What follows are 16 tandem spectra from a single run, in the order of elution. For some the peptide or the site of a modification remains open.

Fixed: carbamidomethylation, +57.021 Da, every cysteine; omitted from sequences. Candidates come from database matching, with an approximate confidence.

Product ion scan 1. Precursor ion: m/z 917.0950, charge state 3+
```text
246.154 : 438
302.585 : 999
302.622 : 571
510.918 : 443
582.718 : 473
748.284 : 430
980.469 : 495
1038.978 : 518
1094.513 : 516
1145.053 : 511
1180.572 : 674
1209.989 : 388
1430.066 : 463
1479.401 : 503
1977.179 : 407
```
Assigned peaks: 246.154: y2 +AR, 980.469: y16^2+, 1094.513: y18^2+ +LD, 1145.053: y19^2+ +T, 1180.572: y20^2+ +A
Top hit: EMQATLDQQSENLREDKEEIDAR at M+1 55%

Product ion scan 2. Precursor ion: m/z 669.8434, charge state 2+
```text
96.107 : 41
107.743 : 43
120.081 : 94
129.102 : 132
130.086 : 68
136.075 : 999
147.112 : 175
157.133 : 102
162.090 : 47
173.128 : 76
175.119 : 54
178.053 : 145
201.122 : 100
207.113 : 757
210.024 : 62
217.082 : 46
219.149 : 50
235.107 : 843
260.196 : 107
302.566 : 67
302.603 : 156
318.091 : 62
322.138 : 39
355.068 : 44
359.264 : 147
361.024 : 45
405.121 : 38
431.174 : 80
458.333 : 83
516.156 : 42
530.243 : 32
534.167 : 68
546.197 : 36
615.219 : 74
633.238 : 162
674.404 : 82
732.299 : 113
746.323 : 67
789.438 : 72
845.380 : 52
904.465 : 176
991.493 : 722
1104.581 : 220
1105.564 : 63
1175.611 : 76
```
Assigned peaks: 147.112: y1 +K, 260.196: y2 +L, 359.264: y3 +V, 458.333: y4 +V, 674.404: y6 +SE, 789.438: y7 +D, 904.465: y8 +D, 991.493: y9 +S, 1104.581: y10 +I, 1175.611: y11 +A, 235.107: b2 +YA, 129.102: y1-H2O, 130.086: y1-NH3, 207.113: a2, 173.128: int(IS-CO), 201.122: int(IS), 217.082: int(SE), 318.091: int(SDD), 405.121: int(SDDS), 431.174: int(ISDD), 136.075: Y immonium
Top hit: YAISDDSEVVLK 99%
PTMs: none
Chemical formula: C59H95N13O22
Cleavages seen: 10 of 11

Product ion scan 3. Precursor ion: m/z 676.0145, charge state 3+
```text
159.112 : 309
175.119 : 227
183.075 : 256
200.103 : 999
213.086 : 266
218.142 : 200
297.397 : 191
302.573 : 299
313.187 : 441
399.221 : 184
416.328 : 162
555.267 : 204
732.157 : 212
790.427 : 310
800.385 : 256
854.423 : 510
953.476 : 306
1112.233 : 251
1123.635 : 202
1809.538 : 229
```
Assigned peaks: 175.119: y1 +R, 854.423: y7, 800.385: y14^2+, 200.103: b2 +AQ, 313.187: b3 +L, 790.427: y7-CH4SO, 183.075: b2-NH3, 213.086: int(PD)
Top hit: AQLLPDAEGLYPQHM[+15.9949]VAR at M+1 85%
PTMs: oxidation on M15
Chemical formula: C89H141N25O27S
Cleavages seen: 5 of 17

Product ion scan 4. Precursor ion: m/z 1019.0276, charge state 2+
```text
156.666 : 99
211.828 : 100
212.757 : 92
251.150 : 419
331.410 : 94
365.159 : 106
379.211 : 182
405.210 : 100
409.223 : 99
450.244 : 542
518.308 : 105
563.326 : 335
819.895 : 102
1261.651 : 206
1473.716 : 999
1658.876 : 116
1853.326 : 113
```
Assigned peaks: 405.210: y3 +TER, 1261.651: y12, 1473.716: y14 +PD, 251.150: b2 +LH, 379.211: b3 +Q, 450.244: b4 +A, 563.326: b5 +I
Top hit: LHQAIPDLSSAGVLNDTER at M+1 90%
PTMs: none
Chemical formula: C86H142N26O31
Cleavages seen: 6 of 18

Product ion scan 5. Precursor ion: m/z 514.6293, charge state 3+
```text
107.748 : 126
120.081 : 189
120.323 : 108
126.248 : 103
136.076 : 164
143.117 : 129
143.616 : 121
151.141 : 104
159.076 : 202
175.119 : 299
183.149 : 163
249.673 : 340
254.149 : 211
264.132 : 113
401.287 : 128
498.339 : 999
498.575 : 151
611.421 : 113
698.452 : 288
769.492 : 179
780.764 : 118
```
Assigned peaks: 175.119: y1 +R, 401.287: y3 +IL, 498.339: y4 +P, 249.673: y4^2+, 159.076: b2 +SA, 254.149: b3-H2O
Top hit: SAIEVLAEVMPILR at M+1 80%

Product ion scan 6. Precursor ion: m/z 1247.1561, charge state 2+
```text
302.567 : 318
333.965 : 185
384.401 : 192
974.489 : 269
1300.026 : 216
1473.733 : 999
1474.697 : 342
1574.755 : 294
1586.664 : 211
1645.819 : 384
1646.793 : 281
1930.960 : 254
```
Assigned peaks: 974.489: y9, 1473.733: y14, 1574.755: y15 +T, 1645.819: y16 +A, 1930.960: y19 +ATL
Top hit: FLTTVATLATPTSVDSNVLTGNNR at M+1 60%

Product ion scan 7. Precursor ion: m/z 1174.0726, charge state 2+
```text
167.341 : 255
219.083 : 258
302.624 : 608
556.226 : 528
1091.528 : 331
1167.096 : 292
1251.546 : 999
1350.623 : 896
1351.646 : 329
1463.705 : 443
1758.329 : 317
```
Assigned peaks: 1091.528: y12, 1251.546: y13 +C, 1350.623: y14 +V, 1463.705: y15 +I, 1351.646: b13-H2O, 556.226: int(PDEVD)
Top hit: TIPDEVDIIVCGGGSTGCVIAGR at M+1 60%

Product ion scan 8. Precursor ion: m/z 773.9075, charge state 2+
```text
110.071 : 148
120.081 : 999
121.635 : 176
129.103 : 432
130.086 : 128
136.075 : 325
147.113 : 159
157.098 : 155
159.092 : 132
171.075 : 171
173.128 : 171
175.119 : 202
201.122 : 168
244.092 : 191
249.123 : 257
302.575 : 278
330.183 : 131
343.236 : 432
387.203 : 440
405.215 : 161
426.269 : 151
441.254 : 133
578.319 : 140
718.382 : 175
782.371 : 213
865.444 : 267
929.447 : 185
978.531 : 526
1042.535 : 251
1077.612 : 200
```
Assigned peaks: 147.113: y1 +K, 343.236: y3 +PV, 782.371: y6 +YEM[+15.9949], 929.447: y7 +F, 1042.535: y8 +L, 157.098: b2 +GV, 405.215: b4 +FT, 130.086: y1-NH3, 718.382: y6-CH4SO, 865.444: y7-CH4SO, 978.531: y8-CH4SO, 387.203: b4-H2O, 129.103: a2, 249.123: int(FT), 120.081: F immonium, 136.075: Y immonium
Top hit: GVFTVLFYEM[+15.9949]PVK at M+1 99%
PTMs: oxidation on M10
Chemical formula: C75H112N14O19S
Cleavages seen: 7 of 12

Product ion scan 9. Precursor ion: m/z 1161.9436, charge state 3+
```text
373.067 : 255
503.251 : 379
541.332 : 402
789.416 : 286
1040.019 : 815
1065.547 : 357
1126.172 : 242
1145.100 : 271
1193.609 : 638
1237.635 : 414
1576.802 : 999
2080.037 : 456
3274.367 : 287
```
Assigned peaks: 1237.635: y11, 1576.802: y14 +PIE, 1040.019: y18^2+, 1145.100: y20^2+ +PI, 541.332: b5, 1065.547: b9, 1193.609: b11 +GA
Top hit: LGKIEETFFGAPIPLYEPIESGEKDNIFISK at M+2 60%

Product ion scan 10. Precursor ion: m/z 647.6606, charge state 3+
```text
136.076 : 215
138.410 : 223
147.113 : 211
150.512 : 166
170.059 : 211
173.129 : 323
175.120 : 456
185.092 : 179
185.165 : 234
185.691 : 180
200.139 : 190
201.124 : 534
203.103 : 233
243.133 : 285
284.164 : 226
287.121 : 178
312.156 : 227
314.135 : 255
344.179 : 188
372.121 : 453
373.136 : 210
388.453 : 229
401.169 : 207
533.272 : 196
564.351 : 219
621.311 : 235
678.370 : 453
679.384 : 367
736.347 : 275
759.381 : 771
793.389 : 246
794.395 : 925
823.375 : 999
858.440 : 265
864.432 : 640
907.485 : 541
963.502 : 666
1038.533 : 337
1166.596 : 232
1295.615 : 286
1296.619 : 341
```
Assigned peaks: 147.113: y1 +K, 564.351: y5, 679.384: y6 +D, 794.395: y7 +D, 907.485: y8 +I, 1038.533: y9 +M, 1166.596: y10 +Q, 1295.615: y11 +E, 201.124: b2 +LS, 284.164: b3-H2O, 173.129: a2, 344.179: int(TEI), 373.136: int(DDAA), 1296.619: y11 isotope
Top hit: LSTTEIEQMIDDAAKFK at M+1 99%
PTMs: none
Chemical formula: C84H138N20O30S
Cleavages seen: 9 of 16

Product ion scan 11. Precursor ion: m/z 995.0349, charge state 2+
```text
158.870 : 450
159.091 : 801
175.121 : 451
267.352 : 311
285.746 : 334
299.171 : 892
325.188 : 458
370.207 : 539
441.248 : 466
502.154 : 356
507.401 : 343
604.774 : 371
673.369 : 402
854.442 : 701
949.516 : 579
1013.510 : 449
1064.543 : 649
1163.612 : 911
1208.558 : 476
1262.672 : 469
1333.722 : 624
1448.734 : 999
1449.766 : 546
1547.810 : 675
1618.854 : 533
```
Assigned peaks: 175.121: y1 +R, 673.369: y5, 949.516: y7 +YL, 1064.543: y8 +D, 1163.612: y9 +V, 1262.672: y10 +V, 1333.722: y11 +A, 1448.734: y12 +D, 1547.810: y13 +V, 1618.854: y14 +A, 299.171: b3 +GIQ, 370.207: b4 +A, 441.248: b5 +A
Top hit: GIQAAVDAVVDYLQQNKR at M+1 99%
PTMs: none
Chemical formula: C86H142N26O28
Cleavages seen: 11 of 17

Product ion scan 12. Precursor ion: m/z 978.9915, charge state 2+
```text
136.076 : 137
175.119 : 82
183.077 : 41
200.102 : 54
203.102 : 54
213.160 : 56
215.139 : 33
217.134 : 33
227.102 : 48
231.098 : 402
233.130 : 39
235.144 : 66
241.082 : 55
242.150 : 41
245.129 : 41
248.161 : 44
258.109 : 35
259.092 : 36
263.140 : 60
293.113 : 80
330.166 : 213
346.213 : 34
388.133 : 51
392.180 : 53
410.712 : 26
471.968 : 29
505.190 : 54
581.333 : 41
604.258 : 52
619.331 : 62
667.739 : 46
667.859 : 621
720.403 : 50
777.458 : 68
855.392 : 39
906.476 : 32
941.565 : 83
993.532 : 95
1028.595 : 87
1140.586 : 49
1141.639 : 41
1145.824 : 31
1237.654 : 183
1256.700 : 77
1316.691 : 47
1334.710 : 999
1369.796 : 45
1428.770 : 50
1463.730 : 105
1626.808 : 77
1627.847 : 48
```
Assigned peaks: 175.119: y1 +R, 777.458: y7, 993.532: y9 +SE, 1140.586: y10 +F, 1237.654: y11 +P, 619.331: y11^2+, 1334.710: y12 +P, 667.859: y12^2+, 1463.730: y13 +E, 1626.808: y14 +Y, 231.098: b2 +TE, 330.166: b3 +V, 1316.691: y12-H2O, 604.258: b5-H2O, 203.102: a2, 213.160: int(VL), 217.134: int(PF-CO), 227.102: int(EP), 235.144: int(VY-CO), 245.129: int(PF), 263.140: int(VY), 293.113: int(YE), 392.180: int(EVY), 136.076: Y immonium
Top hit: TEVYEPPFSEFSVLGVR at M+1 99%
PTMs: none
Chemical formula: C91H134N20O28
Cleavages seen: 9 of 16

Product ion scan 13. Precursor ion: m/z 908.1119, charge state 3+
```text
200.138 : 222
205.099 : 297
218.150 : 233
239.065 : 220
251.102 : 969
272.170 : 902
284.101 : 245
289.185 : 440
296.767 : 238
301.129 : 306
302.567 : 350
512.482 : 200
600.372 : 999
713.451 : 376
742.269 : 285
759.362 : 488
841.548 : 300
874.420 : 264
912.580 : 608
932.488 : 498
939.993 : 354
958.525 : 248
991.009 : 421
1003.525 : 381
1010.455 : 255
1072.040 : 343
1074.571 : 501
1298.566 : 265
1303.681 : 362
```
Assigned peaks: 218.150: y2 +AK, 289.185: y3 +A, 600.372: y6 +PTI, 713.451: y7 +L, 841.548: y8 +K, 912.580: y9 +A, 939.993: y17^2+, 1072.040: y19^2+ +YT, 742.269: b5, 200.138: y2-H2O, 251.102: a2, 301.129: int(WN)
Top hit: DYWNYTFEDSM[+15.9949]DLIAKLPTIAAK at M+1 90%
PTMs: oxidation on M11
Chemical formula: C125H185N27O39S
Cleavages seen: 9 of 22

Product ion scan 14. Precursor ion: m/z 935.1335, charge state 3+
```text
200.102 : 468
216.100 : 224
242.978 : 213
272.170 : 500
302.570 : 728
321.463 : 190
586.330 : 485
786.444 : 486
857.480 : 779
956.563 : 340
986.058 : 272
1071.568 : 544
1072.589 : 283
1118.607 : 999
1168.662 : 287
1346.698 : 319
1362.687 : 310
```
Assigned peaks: 272.170: y2 +PR, 586.330: y5 +SNL, 786.444: y7 +SL, 857.480: y8 +A, 1071.568: y10 +DV, 1362.687: y12 +YQ, 200.102: b2 +AQ
Top hit: AQVSVDMFLFSSQYQDVASLSNLPR at M+1 90%
PTMs: none
Chemical formula: C124H192N32O40S
Cleavages seen: 7 of 24

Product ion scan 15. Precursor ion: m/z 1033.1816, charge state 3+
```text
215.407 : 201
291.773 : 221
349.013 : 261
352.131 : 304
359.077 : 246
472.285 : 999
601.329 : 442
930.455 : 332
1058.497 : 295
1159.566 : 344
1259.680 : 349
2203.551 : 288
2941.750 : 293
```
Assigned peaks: 472.285: y4, 601.329: y5 +E, 1058.497: y9, 1159.566: y10 +T, 352.131: b3 +M[+15.9949]GF
Top hit: M[+15.9949]GFLGTIAVLDINYGENLTEQAEEPSLR at M+1 55%

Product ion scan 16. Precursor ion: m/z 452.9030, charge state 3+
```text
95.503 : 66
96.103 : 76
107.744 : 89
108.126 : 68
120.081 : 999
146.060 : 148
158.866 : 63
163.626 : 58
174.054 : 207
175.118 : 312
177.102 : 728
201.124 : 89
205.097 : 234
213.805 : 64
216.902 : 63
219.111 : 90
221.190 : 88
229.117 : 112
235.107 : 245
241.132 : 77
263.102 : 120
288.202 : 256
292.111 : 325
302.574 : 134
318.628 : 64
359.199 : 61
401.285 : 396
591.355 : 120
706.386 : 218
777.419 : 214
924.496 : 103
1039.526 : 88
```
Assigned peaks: 175.118: y1 +R, 288.202: y2 +I, 401.285: y3 +L, 591.355: y4 +W[+3.9949], 706.386: y5 +D, 777.419: y6 +A, 924.496: y7 +F, 1039.526: y8 +D, 205.097: b2 +GF, 177.102: a2, 201.124: int(LD-CO), 219.111: int(FA), 229.117: int(LD), 235.107: int(DF-CO), 263.102: int(DF), 120.081: F immonium
Top hit: GFLDFADW[+3.9949]LIR 90%
PTMs: oxidation to kynurenine on W8
Chemical formula: C65H93N15O17
Cleavages seen: 9 of 10

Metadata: In terms of species, the sample is from Aspergillus brasiliensis CBS 101740. Digest: trypsin. The data come from Q Exactive HF.